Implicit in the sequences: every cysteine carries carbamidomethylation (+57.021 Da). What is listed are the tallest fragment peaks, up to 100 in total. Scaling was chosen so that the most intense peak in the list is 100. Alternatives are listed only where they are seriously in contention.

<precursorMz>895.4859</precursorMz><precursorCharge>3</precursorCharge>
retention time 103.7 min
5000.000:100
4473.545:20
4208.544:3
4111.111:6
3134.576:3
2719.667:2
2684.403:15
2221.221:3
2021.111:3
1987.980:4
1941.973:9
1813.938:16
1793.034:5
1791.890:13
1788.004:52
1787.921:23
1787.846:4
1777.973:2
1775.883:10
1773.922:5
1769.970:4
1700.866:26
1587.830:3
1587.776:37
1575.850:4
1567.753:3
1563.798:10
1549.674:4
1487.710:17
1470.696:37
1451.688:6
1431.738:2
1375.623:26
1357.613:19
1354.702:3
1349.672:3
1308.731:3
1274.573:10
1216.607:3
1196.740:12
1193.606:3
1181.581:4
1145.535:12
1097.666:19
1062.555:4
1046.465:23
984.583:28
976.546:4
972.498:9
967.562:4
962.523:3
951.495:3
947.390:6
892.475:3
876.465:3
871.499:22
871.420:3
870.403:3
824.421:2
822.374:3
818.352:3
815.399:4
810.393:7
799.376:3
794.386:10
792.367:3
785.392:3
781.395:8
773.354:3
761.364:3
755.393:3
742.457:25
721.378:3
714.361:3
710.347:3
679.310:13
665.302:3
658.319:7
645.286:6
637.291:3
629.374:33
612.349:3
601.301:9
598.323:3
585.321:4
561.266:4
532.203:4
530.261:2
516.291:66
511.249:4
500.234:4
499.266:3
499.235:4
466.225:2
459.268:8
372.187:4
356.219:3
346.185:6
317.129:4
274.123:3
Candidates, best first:
1. LCVDLGCEVVETLVIIELLGLNGR (99%)
Precursor error: +2.6 ppm | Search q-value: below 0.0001 | Neutral mass: 2683.436 Da
Fragment assignments: 346.185 [y3+]; 459.268 [y4+]; 516.291 [y5+]; 629.374 [y6+]; 742.457 [y7+]; 871.499 [y8+]; 984.583 [y9+]; 1097.666 [y10+]; 1196.740 [y11+]; 274.123 [b2+]; 601.301 [b5+]; 658.319 [b6+]; 818.352 [b7+]; 947.390 [b8+]; 1046.465 [b9+]; 1145.535 [b10+]; 1274.573 [b11+]; 1375.623 [b12+]; 1587.776 [b14+]; 1700.866 [b15+]; 1813.938 [b16+]; 499.266 [y5-NH3+]; 612.349 [y6-NH3+]; 967.562 [y9-NH3+]; 1357.613 [b12-H2O+]; 1470.696 [b13-H2O+]; 356.219 [internal IIE]

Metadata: The sample under study is from Adineta vaga. Conditions of this sample: material: whole animal soluble protein extract. Peptides were generated by digestion with trypsin. The mass spectrometer used for acquisition was timsTOF Pro.